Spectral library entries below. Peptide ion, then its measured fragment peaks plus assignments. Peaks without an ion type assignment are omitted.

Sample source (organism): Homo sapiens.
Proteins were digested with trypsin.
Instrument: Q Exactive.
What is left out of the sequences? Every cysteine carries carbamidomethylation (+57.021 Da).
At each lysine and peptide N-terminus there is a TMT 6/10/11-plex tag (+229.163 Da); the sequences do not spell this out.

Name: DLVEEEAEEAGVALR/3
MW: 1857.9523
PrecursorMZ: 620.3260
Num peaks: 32
158.09 275 y1-NH3
173.09 167 int(EA-CO)
175.12 752 y1
183.08 113 int(EA-H2O)
201.09 293 int(EA)
228.13 220 int(AGV)
230.17 219 tag ion
231.10 73 int(EE-CO)
241.08 424 int(EE-H2O)
259.09 349 int(EE)
271.17 328 y2-NH3
288.20 312 y2
299.17 82 int(AGVA)
342.21 110 y3-NH3
345.20 442 b1
359.24 194 y3
430.28 225 a2
458.28 874 b2
515.33 581 y5
529.35 150 a3
557.35 975 b3
586.36 550 y6
658.39 211 a4
686.39 999 b4
715.41 420 y7
787.44 126 a5
815.43 848 b5
826.44 69 y8-H2O
844.45 293 y8
915.49 127 y9
944.47 521 b6
1015.52 144 b7
Confidence in the match: almost certain, 99%

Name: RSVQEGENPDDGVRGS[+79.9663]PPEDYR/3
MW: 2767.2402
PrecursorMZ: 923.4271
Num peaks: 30
112.09 58 immonium R-NH3
136.08 105 immonium Y
158.09 65 y1-NH3
175.12 256 y1
230.17 231 tag ion
321.16 80 y2-NH3
338.18 999 y2
342.13 39 int(PED)
386.27 58 b1
439.18 66 int(PPED)
453.21 38 y3
565.29 41 b8^2+
607.80 81 y11-H3PO4^2+
679.31 34 y5
728.85 37 b11^2+
757.36 48 b12^2+
776.36 266 y6
812.44 46 b5-NH3
829.47 43 b5
890.76 37 precursor-H3PO4^3+
947.96 86 b16-H3PO4^2+
948.46 149 b16-H3PO4^2+ isotope
987.54 35 a7
1015.53 54 b7
1129.59 55 b8
1167.05 33 b20-H3PO4^2+
1167.55 77 b20-H3PO4^2+ isotope
1341.66 97 b10
1439.66 40 b11-NH3
1456.68 120 b11
Confidence in the match: highly likely, 90%

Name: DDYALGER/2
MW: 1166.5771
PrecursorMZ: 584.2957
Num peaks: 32
112.09 139 immonium R-NH3
136.08 293 immonium Y
158.09 348 y1-NH3
159.08 105 int(GE-CO)
171.11 45 int(LG)
175.12 843 y1
187.07 150 int(GE)
207.11 41 int(YA-CO)
230.17 374 tag ion
235.11 83 int(YA)
251.10 68 int(DY-CO)
279.10 111 int(DY)
287.13 63 y2-NH3
304.16 42 y2
344.16 237 y3-NH3
345.20 280 b1
350.13 121 int(DYA)
361.18 111 y3
457.24 114 y4-NH3
460.22 999 b2
474.27 67 y4
528.28 40 y5-NH3
545.30 100 y5
595.29 153 a3
623.29 710 b3
666.33 279 a4
694.32 893 b4
708.37 705 y6
779.41 91 a5
807.41 168 b5
823.39 341 y7
864.43 186 b6
Confidence in the match: almost certain, 99%

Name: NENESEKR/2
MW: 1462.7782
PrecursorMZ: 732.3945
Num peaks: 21
158.09 46 y1-NH3
175.12 305 y1
230.17 999 tag ion
316.22 108 a1
344.21 224 b1
445.26 128 a2
473.26 150 b2
515.35 99 y2-NH3
532.38 375 y2
587.30 110 b3
688.34 62 a4
716.34 253 b4
723.88 235 precursor-NH3^2+
748.45 161 y4
803.37 140 b5
904.42 86 a6
932.42 215 b6
974.51 62 y6-NH3
991.54 99 y6
1103.55 67 y7-NH3
1120.58 87 y7
Confidence in the match: almost certain, 99%

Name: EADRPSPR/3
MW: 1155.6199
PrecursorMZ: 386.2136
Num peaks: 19
112.09 530 immonium R-NH3
158.09 299 y1-NH3
175.12 800 y1
230.17 493 tag ion
255.14 515 y2-NH3
272.17 320 y2
306.68 220 y5^2+
331.22 204 a1
351.19 164 b4^2+
359.21 506 b1
399.71 154 b5^2+
402.25 111 a2
430.25 360 b2
438.25 190 y4-H2O
456.26 999 y4
545.28 698 b3
595.33 164 y5-NH3
684.35 153 b4-NH3
710.36 99 y6-NH3
Confidence in the match: almost certain, 99%

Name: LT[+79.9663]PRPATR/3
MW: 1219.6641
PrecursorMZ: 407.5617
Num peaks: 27
112.09 146 immonium R-NH3
141.10 69 int(PA-CO)
158.09 156 y1-NH3
169.10 89 int(PA)
175.12 464 y1
222.63 47 y4^2+
230.17 554 tag ion
254.16 270 int(PR)
259.14 72 y2-NH3
270.14 44 int(PAT)
276.17 38 y2
300.68 62 y5^2+
315.26 182 a1
330.18 40 y3-NH3
340.23 72 b4-H3PO4^2+
340.69 72 y6-NH3^2+
343.25 230 b1
347.20 126 y3
349.21 577 y6^2+
374.90 120 precursor-H3PO4^3+
426.24 40 y4-H2O
426.29 999 b2-H3PO4
427.23 120 y4-NH3
444.26 870 y4
523.30 41 int(PRPAT)
583.33 89 y5-NH3
680.38 70 y6-NH3
Confidence in the match: almost certain, 99%